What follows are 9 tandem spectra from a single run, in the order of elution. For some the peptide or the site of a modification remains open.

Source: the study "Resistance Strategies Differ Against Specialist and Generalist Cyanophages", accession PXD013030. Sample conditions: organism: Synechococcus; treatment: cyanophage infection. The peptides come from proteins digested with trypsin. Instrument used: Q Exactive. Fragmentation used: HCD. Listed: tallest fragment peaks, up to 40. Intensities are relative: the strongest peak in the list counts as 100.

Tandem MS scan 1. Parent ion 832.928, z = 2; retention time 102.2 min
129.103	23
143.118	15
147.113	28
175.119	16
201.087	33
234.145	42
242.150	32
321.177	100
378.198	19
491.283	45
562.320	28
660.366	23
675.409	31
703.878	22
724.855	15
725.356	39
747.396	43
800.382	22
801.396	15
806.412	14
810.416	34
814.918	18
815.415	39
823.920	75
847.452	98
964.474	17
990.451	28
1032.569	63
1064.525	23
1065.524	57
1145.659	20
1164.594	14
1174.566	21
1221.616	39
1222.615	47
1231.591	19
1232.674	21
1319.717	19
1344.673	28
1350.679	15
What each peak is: 147.11 [y1 +K] | 234.15 [y2 +S] | 321.18 [y3 +S] | 491.28 [y5 +GI] | 562.32 [y6 +A] | 675.41 [y7 +L] | 847.45 [y9 +GD] | 1032.57 [y10 +K(cam)] | 1145.66 [y11 +L] | 1232.67 [y12 +S] | 1319.72 [y13 +S] | 660.37 [y13^2] | 703.88 [y14^2 +S] | 747.40 [y15^2 +S] | 990.45 [b10] | 1174.57 [b12 +LA] | 1231.59 [b13 +G] | 1344.67 [b14 +I] | 129.10 [y1-18] | 823.92 [parent-18^2] | 242.15 [int LAG]
Putative peptide: GNSSSSLK(cam)GDLAGISSK [leaning]

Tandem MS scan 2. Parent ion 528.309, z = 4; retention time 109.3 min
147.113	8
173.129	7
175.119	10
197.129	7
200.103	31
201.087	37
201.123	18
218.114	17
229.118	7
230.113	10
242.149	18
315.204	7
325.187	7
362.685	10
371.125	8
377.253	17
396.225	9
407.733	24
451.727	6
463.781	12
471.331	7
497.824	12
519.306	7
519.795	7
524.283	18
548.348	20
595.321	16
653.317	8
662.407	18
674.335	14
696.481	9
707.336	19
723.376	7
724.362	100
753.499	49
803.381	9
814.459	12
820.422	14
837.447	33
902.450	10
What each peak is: 147.11 [y1 +K] | 471.33 [y4 +PVK] | 753.50 [y6 +PK(cam)] | 377.25 [y6^2] | 497.82 [y9^2 +AGI] | 548.35 [y10^2 +T] | 662.41 [y12^2 +DL] | 201.12 [b2 +VT] | 674.34 [b6] | 902.45 [b8 +ID] | 451.73 [b8^2] | 173.13 [a2] | 230.11 [int TAG] | 242.15 [int AGI]
Putative peptide: VTKEESIDLTAGIPK(cam)PVKK [leaning]

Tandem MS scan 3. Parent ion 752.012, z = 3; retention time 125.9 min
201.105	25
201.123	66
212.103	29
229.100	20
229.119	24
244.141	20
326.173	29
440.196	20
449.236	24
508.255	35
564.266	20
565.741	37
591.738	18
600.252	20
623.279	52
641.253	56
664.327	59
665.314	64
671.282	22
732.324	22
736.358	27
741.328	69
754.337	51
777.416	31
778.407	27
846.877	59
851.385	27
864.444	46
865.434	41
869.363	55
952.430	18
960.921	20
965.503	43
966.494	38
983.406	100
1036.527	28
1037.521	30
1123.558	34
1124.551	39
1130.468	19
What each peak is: 449.24 [y4] | 664.33 [y6 +TN] | 777.42 [y7 +I] | 864.44 [y8 +S] | 1036.53 [y10 +AT] | 1123.56 [y11 +S] | 641.25 [b6] | 754.34 [b7 +I] | 869.36 [b8 +D] | 983.41 [b9 +N] | 1130.47 [b10 +F] | 565.74 [b10^2] | 600.25 [b11-18^2] | 201.12 [int SI] | 229.12 [int DI]
Putative peptide: HTDATDIDNFSATSITNNSTK isolated at M+1 [leaning]; HTDATDIDNFSATSITN(deam)NSTK [doubtful]
Either deamidation, or the instrument picked a heavier isotope.

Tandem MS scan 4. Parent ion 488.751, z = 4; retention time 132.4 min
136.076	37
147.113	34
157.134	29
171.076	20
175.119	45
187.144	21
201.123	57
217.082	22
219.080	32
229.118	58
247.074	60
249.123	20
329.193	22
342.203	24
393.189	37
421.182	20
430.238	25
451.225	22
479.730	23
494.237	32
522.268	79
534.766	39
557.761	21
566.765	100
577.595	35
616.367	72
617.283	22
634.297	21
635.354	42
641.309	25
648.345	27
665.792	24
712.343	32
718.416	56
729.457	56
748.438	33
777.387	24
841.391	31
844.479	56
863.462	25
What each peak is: 175.12 [y1 +R] | 393.19 [y3 +AM(ox)] | 494.24 [y4 +T] | 641.31 [y5 +F] | 712.34 [y6 +A] | 841.39 [y7 +E] | 566.77 [y10^2 +PGH] | 617.28 [y11^2 +T] | 718.42 [b6] | 329.19 [y3-64] | 430.24 [y4-64] | 648.35 [y6-64] | 777.39 [y7-64] | 534.77 [y10-64^2] | 557.76 [y10-18^2] | 665.79 [y12-18^2] | 421.18 [int PGHE]
Putative peptide: KLTFLDTPGHEAFTAM(ox)R isolated at M+1 [confident]

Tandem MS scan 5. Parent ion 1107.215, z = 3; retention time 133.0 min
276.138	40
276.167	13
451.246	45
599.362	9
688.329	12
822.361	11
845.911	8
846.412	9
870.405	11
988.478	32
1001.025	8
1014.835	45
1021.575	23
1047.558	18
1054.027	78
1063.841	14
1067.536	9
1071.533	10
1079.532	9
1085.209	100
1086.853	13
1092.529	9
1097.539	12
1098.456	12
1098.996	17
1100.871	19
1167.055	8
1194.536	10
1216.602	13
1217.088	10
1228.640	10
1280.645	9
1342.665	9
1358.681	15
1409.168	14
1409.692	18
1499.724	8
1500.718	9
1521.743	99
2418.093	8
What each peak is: 276.17 [y2 +TR] | 451.25 [y8^2] | 845.91 [y16^2] | 988.48 [y19^2 +GVE] | 1167.06 [y22^2 +LED] | 1216.60 [y23^2 +V] | 1014.84 [y29^3] | 1063.84 [y30^3 +M(ox)] | 276.14 [b2 +KM(ox)] | 1342.67 [b12] | 1521.74 [b29^2] | 1085.21 [parent-64^3] | 1100.87 [parent-17^3] | 846.41 [y16^2 13C]
Putative peptide: KM(ox)PQTGQVVLEDGVEVGC(cam)GSTIDRPSVGETR isolated at M+2 [fairly confident]

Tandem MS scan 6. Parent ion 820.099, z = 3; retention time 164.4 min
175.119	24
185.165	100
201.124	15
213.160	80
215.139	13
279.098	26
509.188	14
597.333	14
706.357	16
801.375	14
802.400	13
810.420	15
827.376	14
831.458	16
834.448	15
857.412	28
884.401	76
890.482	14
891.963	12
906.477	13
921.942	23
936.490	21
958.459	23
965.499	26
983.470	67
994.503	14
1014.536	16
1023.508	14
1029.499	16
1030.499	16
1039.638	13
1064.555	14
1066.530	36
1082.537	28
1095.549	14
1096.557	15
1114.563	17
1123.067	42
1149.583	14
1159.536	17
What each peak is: 827.38 [y7] | 884.40 [y8 +G] | 983.47 [y9 +V] | 1082.54 [y10 +V] | 706.36 [y13^2 +DTL] | 834.45 [y15^2 +KK] | 891.96 [y16^2 +N(deam)] | 965.50 [y17^2 +F] | 1066.53 [y19^2 +SD] | 1123.07 [y20^2 +L] | 213.16 [b2 +LV] | 1114.56 [y20-17^2] | 1096.56 [b20-18^2] | 185.17 [a2] | 201.12 [int LS] | 215.14 [int TL]
Putative peptide: LVLSDFN(deam)KKDTLVVGDDTFTTK isolated at M+1 [fairly confident]

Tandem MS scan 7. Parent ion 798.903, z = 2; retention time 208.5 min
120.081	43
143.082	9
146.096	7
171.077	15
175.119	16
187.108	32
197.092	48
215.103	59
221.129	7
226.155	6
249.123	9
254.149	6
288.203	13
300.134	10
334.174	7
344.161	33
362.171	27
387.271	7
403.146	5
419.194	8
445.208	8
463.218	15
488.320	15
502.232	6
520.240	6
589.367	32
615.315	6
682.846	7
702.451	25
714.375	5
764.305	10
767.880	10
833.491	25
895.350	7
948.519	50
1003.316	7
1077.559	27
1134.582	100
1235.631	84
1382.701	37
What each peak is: 175.12 [y1 +R] | 288.20 [y2 +L] | 387.27 [y3 +V] | 488.32 [y4 +T] | 589.37 [y5 +T] | 702.45 [y6 +L] | 833.49 [y7 +M] | 948.52 [y8 +D] | 1077.56 [y9 +E] | 1134.58 [y10 +G] | 1235.63 [y11 +T] | 1382.70 [y12 +F] | 215.10 [b2 +(+26)-TS] | 362.17 [b3 +F] | 463.22 [b4 +T] | 520.24 [b5 +G] | 764.31 [b7 +ED] | 895.35 [b8 +M] | 682.85 [y12-18^2] | 197.09 [b2-18] | 344.16 [b3-18] | 445.21 [b4-18] | 502.23 [b5-18] | 187.11 [a2] | 334.17 [a3] | 221.13 [int FT-28] | 249.12 [int FT] | 403.15 [int TGED] | 120.08 [imm. F]
Putative peptide: (+26)-TSFTGEDMLTTVLR [fairly confident]

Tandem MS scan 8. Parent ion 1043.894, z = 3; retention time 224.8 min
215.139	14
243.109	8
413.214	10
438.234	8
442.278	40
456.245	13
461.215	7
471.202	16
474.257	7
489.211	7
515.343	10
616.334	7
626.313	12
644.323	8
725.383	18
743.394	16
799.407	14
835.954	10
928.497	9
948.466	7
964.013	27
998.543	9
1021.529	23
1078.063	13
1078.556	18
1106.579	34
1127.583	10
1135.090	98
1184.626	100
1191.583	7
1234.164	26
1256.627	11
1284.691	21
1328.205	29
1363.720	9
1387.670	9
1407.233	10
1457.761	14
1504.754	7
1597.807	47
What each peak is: 515.34 [y4] | 616.33 [y12^2] | 835.95 [y16^2] | 928.50 [y18^2 +NA] | 964.01 [y19^2 +A] | 1021.53 [y20^2 +D] | 1078.06 [y21^2 +L] | 1106.58 [y22^2 +G] | 1135.09 [y23^2 +G] | 1184.63 [y24^2 +V] | 1234.16 [y25^2 +V] | 1284.69 [y26^2 +T] | 1328.21 [y27^2 +S] | 1363.72 [y28^2 +A] | 1407.23 [y29^2 +S] | 1457.76 [y30^2 +T] | 215.14 [b2 +TL] | 474.26 [b5 +TSA] | 456.25 [b5-18] | 644.32 [b7-18] | 743.39 [b8-18] | 1078.56 [y21^2 13C]
Putative peptide: TLTSASTVVGGLDANAPQTISGAAALMDALRR isolated at M+1 [fairly confident]

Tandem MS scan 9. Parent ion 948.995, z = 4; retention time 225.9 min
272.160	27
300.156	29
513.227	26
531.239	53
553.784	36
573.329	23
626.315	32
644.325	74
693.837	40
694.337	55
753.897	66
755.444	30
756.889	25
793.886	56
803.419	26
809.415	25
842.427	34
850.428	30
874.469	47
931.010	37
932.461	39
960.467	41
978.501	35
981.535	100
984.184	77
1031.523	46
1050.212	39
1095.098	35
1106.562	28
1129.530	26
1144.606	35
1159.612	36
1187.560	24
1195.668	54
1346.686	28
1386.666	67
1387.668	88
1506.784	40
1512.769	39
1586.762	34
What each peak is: 803.42 [y7] | 932.46 [y8 +E] | 1031.52 [y9 +V] | 1144.61 [y10 +I] | 1506.78 [y13 +PHQ] | 753.90 [y13^2] | 874.47 [y15^2 +IQ] | 931.01 [y16^2 +I] | 981.54 [y17^2 +T] | 1095.10 [y19^2 +NL] | 1159.61 [y20^2 +E] | 531.24 [b5] | 644.33 [b6 +I] | 842.43 [b8 +PT] | 809.42 [y14-17^2] | 513.23 [b5-18] | 626.32 [b6-18] | 300.16 [int VEA]
Putative peptide: LSSQDIPTPYNGSLENLTIIQPHQIVEAAQQMVR isolated at M+2 [leaning]; LSSQDIPTPYN(deam)GSLENLTIIQPHQIVEAAQQMVR isolated at M+1 [doubtful]
Either deamidation, or the instrument picked a heavier isotope.